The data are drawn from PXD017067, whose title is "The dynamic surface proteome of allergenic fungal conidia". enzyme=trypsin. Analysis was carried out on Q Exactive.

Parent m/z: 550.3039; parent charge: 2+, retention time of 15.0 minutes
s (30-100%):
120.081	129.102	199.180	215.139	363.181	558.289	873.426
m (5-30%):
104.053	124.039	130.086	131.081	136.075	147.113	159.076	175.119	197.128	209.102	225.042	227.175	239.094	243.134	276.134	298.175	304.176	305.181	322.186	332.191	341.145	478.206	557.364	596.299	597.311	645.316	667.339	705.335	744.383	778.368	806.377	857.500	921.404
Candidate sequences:
1. IIEVSPENAK, confident, 99%
Modifications: none
Elemental formula: C48H82N12O17
Calculated monoisotopic mass: 1098.5921 Da
Intensity explained: 44%
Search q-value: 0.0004
Precursor neutral mass: 1098.593 Da
Peaks accounted for:
129.102	y1-H2O+
130.086	y1-NH3+
147.113	y1+
199.180	a2+
227.175	b2+
332.191	y3+
341.145	internal PEN
558.289	y5+
645.316	y6+
744.383	y7+
873.426	y8+